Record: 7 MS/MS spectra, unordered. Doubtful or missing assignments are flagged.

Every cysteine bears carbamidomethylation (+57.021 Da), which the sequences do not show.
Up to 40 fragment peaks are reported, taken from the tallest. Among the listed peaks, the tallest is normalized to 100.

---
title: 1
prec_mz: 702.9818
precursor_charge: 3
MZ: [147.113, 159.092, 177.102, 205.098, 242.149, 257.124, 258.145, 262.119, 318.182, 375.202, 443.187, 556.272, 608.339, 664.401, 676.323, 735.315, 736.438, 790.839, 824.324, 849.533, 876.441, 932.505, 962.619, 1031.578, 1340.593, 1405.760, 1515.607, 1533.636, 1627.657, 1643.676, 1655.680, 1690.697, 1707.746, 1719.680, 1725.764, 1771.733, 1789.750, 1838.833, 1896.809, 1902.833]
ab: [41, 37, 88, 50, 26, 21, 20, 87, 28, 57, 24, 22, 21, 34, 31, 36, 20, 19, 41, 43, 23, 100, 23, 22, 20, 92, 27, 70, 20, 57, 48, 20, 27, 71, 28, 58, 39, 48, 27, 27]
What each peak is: 147.113: y1; 1533.636: y12; 1789.750: y14; 1902.833: y15; 205.098: b2; 318.182: b3; 824.324: b7; 1719.680: b14; 258.145: y2-NH3; 1643.676: y13-H2O; 1725.764: y14-CH4SO; 1771.733: y14-H2O; 1838.833: y15-CH4SO; 1655.680: b14-CH4SO; 177.102: a2
Sequence: GFLQQPDFVNM(+15.99)MQEIQK with a calcium ion in place of two protons (+37.947 Da) (unlocalised) (prob. 20%) or GFLQQPDFVNMM(+15.99)QEIQK with a calcium ion in place of two protons (+37.947 Da); the site is not settled (prob. 15%)

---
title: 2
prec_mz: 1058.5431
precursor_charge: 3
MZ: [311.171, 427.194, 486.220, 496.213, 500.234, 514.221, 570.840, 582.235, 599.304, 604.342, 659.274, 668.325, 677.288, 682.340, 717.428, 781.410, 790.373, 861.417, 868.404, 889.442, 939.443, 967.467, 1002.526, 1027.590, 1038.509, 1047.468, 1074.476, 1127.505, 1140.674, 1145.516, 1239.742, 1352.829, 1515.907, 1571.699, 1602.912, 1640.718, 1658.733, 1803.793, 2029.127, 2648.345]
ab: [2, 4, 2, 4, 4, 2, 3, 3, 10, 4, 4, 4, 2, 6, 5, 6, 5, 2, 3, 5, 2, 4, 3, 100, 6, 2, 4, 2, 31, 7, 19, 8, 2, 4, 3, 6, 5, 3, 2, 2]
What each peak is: no ion series assigned
Sequence: no reliable match

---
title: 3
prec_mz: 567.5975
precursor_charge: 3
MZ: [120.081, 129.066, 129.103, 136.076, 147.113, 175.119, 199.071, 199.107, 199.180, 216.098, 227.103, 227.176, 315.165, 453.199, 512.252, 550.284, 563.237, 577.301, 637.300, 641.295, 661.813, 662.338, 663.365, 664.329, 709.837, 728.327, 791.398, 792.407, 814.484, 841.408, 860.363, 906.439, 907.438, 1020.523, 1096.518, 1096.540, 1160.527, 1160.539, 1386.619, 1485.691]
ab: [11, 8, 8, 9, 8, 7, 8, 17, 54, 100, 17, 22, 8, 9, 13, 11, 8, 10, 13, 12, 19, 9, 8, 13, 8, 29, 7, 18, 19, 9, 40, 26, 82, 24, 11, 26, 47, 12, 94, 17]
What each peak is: 147.113: y1; 512.252: y4; 641.295: y5; 728.327: y6; 841.408: y7; 1386.619: y12; 1485.691: y13; 216.098: b2; 315.165: b3; 563.237: b5; 129.103: y1-H2O; 577.301: y5-CH4SO; 664.329: y6-CH4SO; 199.071: b2-NH3; 120.081: imm(F)
Sequence: TNVPEPAELSEFM(+15.99)AK plus a sodium ion in place of a proton (+21.982 Da), site not determined (prob. 90%)

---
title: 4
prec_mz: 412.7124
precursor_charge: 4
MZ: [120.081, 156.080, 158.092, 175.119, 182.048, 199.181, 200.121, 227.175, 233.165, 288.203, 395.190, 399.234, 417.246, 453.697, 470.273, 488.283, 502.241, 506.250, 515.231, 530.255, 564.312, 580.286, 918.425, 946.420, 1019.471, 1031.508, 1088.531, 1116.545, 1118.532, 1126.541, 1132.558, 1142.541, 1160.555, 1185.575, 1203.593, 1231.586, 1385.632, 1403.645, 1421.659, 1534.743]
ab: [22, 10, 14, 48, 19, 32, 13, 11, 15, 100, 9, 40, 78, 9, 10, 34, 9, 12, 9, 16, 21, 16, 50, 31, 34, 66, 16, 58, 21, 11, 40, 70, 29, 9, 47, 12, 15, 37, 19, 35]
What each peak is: 175.119: y1; 288.203: y2; 417.246: y3; 488.283: y4; 1421.659: y13; 1534.743: y14; 227.175: b2; 946.420: b9; 1160.555: b11; 1231.586: b12; 158.092: y1-NH3; 399.234: y3-H2O; 200.121: y3-H2O 2+; 470.273: y4-H2O; 1403.645: y13-H2O; 1142.541: b11-H2O; 199.181: a2; 918.425: a9; 1132.558: a11; 1203.593: a12
Sequence: LLEEAPSPALTAELR with a calcium ion in place of two protons (+37.947 Da) (unlocalised) (prob. 90%)

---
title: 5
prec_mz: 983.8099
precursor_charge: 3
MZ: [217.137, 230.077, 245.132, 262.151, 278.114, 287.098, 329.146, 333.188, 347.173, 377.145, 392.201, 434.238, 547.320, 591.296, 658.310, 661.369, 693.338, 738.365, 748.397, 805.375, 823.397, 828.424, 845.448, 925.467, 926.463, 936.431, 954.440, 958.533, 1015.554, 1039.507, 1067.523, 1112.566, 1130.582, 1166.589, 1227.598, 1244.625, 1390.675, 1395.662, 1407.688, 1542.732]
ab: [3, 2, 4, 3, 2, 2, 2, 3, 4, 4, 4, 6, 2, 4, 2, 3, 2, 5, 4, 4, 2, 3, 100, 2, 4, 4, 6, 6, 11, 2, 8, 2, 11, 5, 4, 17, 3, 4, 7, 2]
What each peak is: 262.151: y2; 333.188: y3; 434.238: y4; 547.320: y5; 661.369: y6; 748.397: y7; 845.448: y8; 958.533: y9; 1015.554: y10; 1130.582: y11; 1244.625: y12; 1407.688: y13; 245.132: b2; 392.201: b3; 591.296: b5; 738.365: b6; 954.440: b8; 1067.523: b9; 1166.589: b10; 1395.662: b12; 1542.732: b13; 828.424: y8-NH3; 1112.566: y11-H2O; 1227.598: y12-NH3; 936.431: b8-H2O; 217.137: a2; 230.077: int. ND; 278.114: int. YN; 287.098: int. NN(+0.98)G; 329.146: int. VND; 347.173: int. FAQ; 377.145: int. NDF
Sequence: LMFAQFSELVNDFYNN(+0.98)GLPSNLTASR (prob. 98%)
Chemical formula: C132H197N33O42S; Theoretical neutral mass: 2948.4015 Da; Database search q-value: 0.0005

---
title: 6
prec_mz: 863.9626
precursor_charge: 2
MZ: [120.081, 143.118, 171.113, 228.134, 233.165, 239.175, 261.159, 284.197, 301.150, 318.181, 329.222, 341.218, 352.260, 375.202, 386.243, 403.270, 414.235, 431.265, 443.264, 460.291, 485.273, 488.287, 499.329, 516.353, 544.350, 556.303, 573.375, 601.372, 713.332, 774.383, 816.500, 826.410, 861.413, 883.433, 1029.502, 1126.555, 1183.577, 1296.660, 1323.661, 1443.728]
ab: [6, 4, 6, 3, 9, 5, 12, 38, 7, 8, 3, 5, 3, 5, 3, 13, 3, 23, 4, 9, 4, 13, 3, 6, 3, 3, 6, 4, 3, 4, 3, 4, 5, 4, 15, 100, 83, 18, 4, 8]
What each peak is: 301.150: y3; 414.235: y4; 485.273: y5; 556.303: y6; 774.383: y8; 861.413: y9; 1029.502: y11; 1126.555: y12; 1183.577: y13; 1296.660: y14; 1443.728: y15; 171.113: b2; 284.197: b3; 431.265: b4; 544.350: b5; 601.372: b6; 143.118: a2; 403.270: a4; 516.353: a5; 573.375: a6; 233.165: int. IF-CO; 261.159: int. IF; 318.181: int. FLG; 120.081: imm(F)
Sequence: GIIFLGPPASSMAALGD(-18.01)K (prob. 85%)
Chemical formula: C79H127N19O22S; Theoretical neutral mass: 1725.9124 Da; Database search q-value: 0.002

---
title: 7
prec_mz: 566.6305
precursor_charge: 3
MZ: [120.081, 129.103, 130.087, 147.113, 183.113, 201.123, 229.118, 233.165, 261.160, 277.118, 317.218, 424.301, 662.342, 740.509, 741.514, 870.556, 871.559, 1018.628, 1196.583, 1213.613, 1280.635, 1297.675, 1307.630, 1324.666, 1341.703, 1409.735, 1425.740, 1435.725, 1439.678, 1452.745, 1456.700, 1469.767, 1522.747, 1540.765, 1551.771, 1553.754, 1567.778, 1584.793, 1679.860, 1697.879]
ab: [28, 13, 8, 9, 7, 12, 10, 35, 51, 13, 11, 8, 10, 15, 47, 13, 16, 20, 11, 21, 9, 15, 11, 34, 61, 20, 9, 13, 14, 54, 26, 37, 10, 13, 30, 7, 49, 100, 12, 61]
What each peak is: no ion series assigned
Sequence: none found

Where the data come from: Taxon: Arabidopsis thaliana. Protease used: trypsin. These spectra were measured on Q Exactive HF. Fragments with a clear isotope pattern were recalculated as singly charged ions.